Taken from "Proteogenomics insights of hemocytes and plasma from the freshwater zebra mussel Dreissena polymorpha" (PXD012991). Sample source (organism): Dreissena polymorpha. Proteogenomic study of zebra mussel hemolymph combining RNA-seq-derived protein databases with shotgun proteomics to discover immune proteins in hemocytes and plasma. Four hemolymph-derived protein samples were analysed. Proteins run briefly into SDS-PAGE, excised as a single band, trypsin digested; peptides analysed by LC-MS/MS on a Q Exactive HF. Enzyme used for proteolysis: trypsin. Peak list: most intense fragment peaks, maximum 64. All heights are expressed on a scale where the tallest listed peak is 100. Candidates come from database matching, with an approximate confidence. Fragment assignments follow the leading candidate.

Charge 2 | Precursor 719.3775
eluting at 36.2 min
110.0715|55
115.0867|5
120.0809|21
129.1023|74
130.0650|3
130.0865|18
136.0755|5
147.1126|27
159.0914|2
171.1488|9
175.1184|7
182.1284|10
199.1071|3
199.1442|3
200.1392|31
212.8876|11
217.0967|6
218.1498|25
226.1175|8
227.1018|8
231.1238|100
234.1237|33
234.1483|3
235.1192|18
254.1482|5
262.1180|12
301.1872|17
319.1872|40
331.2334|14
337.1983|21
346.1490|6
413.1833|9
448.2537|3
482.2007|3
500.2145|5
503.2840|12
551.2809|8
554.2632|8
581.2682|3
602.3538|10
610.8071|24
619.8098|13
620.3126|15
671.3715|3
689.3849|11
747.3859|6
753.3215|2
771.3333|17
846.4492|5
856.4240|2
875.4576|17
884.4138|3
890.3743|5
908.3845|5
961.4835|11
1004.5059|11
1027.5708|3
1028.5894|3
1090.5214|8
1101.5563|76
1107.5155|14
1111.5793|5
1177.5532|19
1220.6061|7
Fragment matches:
* 147.11 = y1
* 218.15 = y2
* 331.23 = y3
* 503.28 = y5
* 602.35 = y6
* 689.38 = y7
* 875.46 = y8
* 1004.51 = y9
* 1101.56 = y10
* 551.28 = y10++
* 619.81 = y11++
* 200.14 = b2
* 337.20 = b3
* 1107.52 = b10
* 554.26 = b10++
* 1220.61 = b11
* 610.81 = b11++
* 129.10 = y1-H2O
* 130.09 = y1-NH3
* 671.37 = y7-H2O
* 182.13 = b2-H2O
* 319.19 = b3-H2O
* 199.11 = internal PE-CO
* 227.10 = internal PE
* 235.12 = internal HP
* 413.18 = internal PEW
* 500.21 = internal PEWS
* 110.07 = immonium H
* 159.09 = immonium W
* 620.31 = y11++ isotope
Best match: AKHPEWSVGDIAK (confident, 99%)
PTMs: none; Theoretical neutral mass: 1436.7412 Da; Bonds covered: 10 of 12; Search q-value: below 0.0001; Protein match: HMG box domain-containing protein (DPMN_112028, A0A9D4QPJ6)